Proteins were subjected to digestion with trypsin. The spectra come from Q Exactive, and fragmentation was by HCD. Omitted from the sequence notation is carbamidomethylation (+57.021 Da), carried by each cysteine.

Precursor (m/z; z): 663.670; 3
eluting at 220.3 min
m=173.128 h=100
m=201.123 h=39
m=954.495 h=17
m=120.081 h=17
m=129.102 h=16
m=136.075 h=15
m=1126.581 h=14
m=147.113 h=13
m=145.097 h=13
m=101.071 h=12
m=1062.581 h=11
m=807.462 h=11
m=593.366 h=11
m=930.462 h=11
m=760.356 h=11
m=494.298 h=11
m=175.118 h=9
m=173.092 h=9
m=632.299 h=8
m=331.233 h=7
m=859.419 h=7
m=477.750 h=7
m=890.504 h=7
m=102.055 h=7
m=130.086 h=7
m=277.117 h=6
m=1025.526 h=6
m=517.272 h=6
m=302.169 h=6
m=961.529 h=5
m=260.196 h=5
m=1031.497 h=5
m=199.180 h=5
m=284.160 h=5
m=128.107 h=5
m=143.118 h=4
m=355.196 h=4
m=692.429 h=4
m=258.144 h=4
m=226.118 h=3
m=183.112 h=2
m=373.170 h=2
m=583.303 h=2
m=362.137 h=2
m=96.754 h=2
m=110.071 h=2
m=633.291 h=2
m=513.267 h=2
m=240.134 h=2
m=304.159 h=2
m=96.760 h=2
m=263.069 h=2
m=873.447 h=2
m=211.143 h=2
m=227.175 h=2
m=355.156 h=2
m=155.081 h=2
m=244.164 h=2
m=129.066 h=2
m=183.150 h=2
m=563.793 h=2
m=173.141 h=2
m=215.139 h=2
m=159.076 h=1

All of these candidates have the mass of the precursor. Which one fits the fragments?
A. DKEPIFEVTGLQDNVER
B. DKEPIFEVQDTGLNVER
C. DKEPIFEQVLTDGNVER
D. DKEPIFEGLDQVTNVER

Result: A, DKEPIFEVTGLQDNVER.

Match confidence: high
What each peak is: 175.118 y1 | 304.159 y2 | 517.272 y4 | 632.299 y5 | 760.356 y6 | 873.447 y7 | 930.462 y8 | 373.170 b3 | 583.303 b5 | 859.419 b7 | 226.118 b2-H2O | 355.156 b3-H2O | 101.071 Q immonium | 102.055 E immonium | 120.081 F immonium
Looks chimeric with: TVTAM(ox)DVVYALK [z=2] - 147.113 y1 | 201.123 b2 | 260.196 y2 | 302.169 b3 | 331.233 y3 | 494.298 y4 | 593.366 y5 | 692.429 y6 | 807.462 y7 | 954.495 y8 | 1025.526 y9 | 1126.581 y10